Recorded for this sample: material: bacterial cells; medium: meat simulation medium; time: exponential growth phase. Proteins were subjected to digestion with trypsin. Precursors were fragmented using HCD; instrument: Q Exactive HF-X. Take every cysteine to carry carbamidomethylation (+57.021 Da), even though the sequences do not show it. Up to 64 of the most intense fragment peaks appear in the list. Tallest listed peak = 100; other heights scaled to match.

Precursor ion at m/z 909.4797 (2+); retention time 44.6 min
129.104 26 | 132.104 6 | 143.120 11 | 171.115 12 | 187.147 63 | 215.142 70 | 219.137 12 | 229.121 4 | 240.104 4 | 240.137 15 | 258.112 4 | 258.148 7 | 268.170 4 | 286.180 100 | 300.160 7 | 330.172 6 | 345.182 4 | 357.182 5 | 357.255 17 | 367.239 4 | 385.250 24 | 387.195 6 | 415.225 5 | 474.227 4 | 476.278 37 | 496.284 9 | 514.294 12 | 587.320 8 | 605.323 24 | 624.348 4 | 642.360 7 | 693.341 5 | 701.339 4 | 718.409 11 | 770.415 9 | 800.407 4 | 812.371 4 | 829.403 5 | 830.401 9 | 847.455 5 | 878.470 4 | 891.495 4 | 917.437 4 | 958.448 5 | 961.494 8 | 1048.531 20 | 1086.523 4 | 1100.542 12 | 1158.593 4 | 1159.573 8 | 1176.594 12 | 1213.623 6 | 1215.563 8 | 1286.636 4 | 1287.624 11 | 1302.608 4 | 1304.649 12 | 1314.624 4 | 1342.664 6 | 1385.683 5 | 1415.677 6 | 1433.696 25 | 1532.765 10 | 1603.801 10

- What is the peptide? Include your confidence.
  TLAVEQQSNEIEKESL
Certainty: fairly high

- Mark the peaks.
  y1 132.104
internal-AV-28 143.120
internal-AV 171.115
a2 187.147
b2 215.142
y2 219.137
internal-VE 229.121
internal-EK-18 240.137
internal-EQ 258.112
internal-EK 258.148
b3-18 268.170
b3 286.180
internal-AVE 300.160
y3-18 330.172
internal-KES 345.182
internal-VEQ 357.182
a4 357.255
b4-18 367.239
b4 385.250
internal-EKE 387.195
internal-EKES 474.227
y4 476.278
b5-18 496.284
b5 514.294
y5 605.323
b6-18 624.348
b6 642.360
y6 718.409
b7 770.415
b14^2+ 800.407
y7 847.455
y8 961.494
y9 1048.531
b10 1100.542
y10-17 1159.573
y10 1176.594
b11 1213.623
y11-18 1286.636
y11-17 1287.624
y11 1304.649
b12 1342.664
y12-18 1415.677
y12 1433.696
y13 1532.765
y14 1603.801

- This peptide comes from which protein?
  Coproporphyrin III ferrochelatase (cpfC, A0A7Z8CZZ4, Carnobacterium divergens), residues 313 to 328.